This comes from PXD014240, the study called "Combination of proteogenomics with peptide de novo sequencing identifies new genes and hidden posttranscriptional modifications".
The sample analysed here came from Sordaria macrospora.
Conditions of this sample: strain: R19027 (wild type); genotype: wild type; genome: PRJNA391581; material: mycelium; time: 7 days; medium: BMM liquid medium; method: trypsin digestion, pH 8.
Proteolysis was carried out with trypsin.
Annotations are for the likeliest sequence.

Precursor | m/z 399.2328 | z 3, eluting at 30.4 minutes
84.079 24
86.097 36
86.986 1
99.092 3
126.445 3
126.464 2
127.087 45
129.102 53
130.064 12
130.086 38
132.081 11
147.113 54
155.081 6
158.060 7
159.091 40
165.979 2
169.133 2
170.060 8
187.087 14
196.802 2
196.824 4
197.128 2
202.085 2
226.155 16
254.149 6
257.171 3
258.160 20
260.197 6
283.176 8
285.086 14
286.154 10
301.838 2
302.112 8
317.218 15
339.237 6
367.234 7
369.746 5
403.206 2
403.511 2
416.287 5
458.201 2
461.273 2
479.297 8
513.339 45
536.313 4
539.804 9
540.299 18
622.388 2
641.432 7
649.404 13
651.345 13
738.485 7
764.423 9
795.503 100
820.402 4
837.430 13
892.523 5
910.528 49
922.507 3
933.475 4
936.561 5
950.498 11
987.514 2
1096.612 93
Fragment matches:
147.113  y(1) +K
260.197  y(2) +I
317.218  y(3) +G
416.287  y(4) +V
513.339  y(5) +P
257.171  y(5)++
641.432  y(6) +K
738.485  y(7) +P
369.746  y(7)++
795.503  y(8) +G
910.528  y(9) +D
1096.612  y(10) +W
286.154  b(2) +VW
458.201  b(4) +DG
129.102  y(1)-H2O
130.086  y(1)-NH3
892.523  y(9)-H2O
539.804  y(10)-H2O++
540.299  y(10)-NH3++
258.160  a(2)
127.087  int GP-CO
155.081  int GP
169.133  int PV-CO
197.128  int PV
226.155  int PK
254.149  int PVG
283.176  int GPK
302.112  int WD
367.234  int PVGI
479.297  int PKPVG
86.097  imm. L/I
159.091  imm. W
Leading candidate: VWDGPKPVGIK - 0.99
Mods: none
Explained intensity: 78%
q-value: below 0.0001
Taxon: Sordaria macrospora
Observed mass: 1194.677 Da
Order not fixed by the main ion series: none